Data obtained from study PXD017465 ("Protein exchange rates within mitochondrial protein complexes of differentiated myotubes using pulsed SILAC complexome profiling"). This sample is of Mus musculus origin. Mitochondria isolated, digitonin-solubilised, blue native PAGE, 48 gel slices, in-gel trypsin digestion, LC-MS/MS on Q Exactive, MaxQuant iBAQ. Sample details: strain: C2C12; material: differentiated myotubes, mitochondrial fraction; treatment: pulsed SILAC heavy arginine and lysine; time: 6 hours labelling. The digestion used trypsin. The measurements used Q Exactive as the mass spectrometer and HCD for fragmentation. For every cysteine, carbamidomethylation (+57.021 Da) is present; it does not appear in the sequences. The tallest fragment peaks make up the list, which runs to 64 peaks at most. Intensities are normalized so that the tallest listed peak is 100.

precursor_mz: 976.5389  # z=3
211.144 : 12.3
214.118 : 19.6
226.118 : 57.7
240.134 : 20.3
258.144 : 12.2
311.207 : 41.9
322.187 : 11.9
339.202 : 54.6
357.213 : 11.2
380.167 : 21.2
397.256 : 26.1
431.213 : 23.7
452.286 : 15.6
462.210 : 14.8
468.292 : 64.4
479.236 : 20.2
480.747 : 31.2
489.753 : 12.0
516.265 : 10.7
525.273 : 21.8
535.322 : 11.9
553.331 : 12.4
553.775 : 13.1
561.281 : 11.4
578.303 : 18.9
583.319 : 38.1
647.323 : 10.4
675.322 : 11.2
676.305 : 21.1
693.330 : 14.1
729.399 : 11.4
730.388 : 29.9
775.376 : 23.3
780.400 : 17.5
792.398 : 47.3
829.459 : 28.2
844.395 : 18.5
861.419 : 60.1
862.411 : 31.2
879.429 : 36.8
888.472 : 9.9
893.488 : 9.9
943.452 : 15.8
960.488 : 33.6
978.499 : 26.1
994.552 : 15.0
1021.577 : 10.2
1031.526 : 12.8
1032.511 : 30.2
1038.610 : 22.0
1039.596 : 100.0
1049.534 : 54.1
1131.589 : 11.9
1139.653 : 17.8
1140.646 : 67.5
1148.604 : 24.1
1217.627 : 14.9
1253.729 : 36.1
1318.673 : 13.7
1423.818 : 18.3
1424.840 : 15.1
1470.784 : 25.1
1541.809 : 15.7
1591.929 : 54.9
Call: QNHVVDVSVAVSTPAGLITPIVFN[Deamidated]AHIK
Confidence: 99%
Could also be: -
Molecular formula: C133H215N35O39 | Monoisotopic mass: 2926.5916 Da | Explained intensity: 81% | Cleavages seen: 19 of 27 | Source protein: Dihydrolipoyllysine-residue acetyltransferase component of pyruvate dehydrogenase complex, mitochondrial (Dlat, Q8BMF4) | Residues: 500-527 | Taxon: Mus musculus | Order not shown by the fragments: Q1-H3, S12-T13, P14-A15, G16-L17, P20-I21, H26-K28
Peak labels: 1039.596 y9, 1140.646 y10, 468.292 y4, 861.419 b8-H2O, 226.118 internal PAG, 1591.929 y15, 339.202 internal PAGL, 1049.534 b10, 792.398 b7, 583.319 y5, 879.429 b8, 1253.729 y11, 960.488 b9-H2O, 480.747 b9-H2O^2+, 862.411 b8-NH3, 1032.511 b10-NH3, 730.388 y6, 829.459 y7, 397.256 y3, 978.499 b9, 1148.604 b11, 431.213 b8-H2O^2+, 775.376 b7-NH3, 525.273 b10^2+, 380.167 b3, 676.305 b6-NH3, 240.134 internal SVA-H2O, 479.236 b4, 578.303 b5, 1423.818 y13, 452.286 internal PAGLI, 1217.627 b12-H2O, 462.210 b4-NH3, 693.330 b6, 1318.673 b13-H2O, 1031.526 b10-H2O, 553.331 internal PAGLIT, 211.144 internal PI, 258.144 internal SVA, 489.753 b9^2+, 1131.589 b11-NH3, 322.187 internal AHI, 561.281 b5-NH3, 357.213 internal VSVA, 675.322 b6-H2O, 516.265 b10-H2O^2+